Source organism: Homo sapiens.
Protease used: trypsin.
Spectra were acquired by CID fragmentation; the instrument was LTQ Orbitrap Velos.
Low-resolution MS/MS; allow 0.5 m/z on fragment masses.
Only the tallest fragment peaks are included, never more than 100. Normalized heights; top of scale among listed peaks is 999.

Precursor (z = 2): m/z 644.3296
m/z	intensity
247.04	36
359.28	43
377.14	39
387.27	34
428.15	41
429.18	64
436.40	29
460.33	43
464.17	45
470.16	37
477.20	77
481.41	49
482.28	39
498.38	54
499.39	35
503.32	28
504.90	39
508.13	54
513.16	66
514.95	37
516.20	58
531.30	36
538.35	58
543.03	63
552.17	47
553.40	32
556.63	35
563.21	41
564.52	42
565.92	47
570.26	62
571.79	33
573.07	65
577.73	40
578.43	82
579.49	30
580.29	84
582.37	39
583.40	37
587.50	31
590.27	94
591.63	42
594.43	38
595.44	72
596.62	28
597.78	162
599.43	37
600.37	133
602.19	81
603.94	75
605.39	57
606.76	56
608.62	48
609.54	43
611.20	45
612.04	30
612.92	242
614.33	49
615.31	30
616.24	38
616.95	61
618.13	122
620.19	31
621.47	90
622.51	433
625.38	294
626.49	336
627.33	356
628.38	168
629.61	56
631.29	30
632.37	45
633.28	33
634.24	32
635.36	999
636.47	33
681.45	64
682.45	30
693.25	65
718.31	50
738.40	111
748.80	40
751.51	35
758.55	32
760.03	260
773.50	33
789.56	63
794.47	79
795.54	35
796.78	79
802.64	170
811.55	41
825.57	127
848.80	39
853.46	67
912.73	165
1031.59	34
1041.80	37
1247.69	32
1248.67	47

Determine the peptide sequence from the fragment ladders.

Given a precursor m/z of 644.3296 and a charge of 2+, the neutral mass equals 1286.645 Da.

For the y series, read from the C-terminus and start from water plus a proton (19.018):
y2 247.04: +228.02 = a gap (could be D + L/I, or E + V, or M + P, or N + N, in either order)
y4 477.20: +230.16 = a gap (could be D + D, or E + T, or M + V, in either order)
y5 590.27: +113.07 = L/I
y6 718.31: +128.04 = K/Q
y 1031.59: +313.28 = a gap, left open
From the last y ion to the whole peptide (MH+): 256.06 = possibly K/Q + K/Q

b series, N-terminal end first, starting from the mass of a proton (1.007):
b 570.26: +569.25 = a gap, left open
b 811.55: +241.29 = a gap (could be K/Q + L/I, in either order)
b 912.73: +101.18 = T
Interval from the last b ion to the full peptide (MH+ less H2O): 356.91 = a gap, left open

The complement of y 247.04 lies 128.89 from b 912.73: E

From these steps alone: {256.06}{313.28}(K/Q)LTE{228.02}. Read L as L or I.

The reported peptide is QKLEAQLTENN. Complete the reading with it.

The gap of 256.06 is QK, calculated 256.154.
The gap of 313.28 is LEA, calculated 313.164.
The gap of 228.02 is NN, calculated 228.086.
Whole peptide: calculated 1286.647 Da, measured 1286.645.

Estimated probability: 0.99
Ion assignments:
* 247.04 = y_2+
* 477.20 = y_4+
* 481.41 = b_4-H2O+
* 570.26 = b_5+
* 578.43 = b_10++
* 580.29 = y_10++
* 590.27 = y_5+
* 635.36 = precursor-H2O++
* 681.45 = b_6-NH3+
* 682.45 = b_6-NH3+ isotope
* 718.31 = y_6+
* 794.47 = b_7-NH3+
* 795.54 = b_7-NH3+ isotope
* 811.55 = b_7+
* 912.73 = b_8+
* 1031.59 = y_9+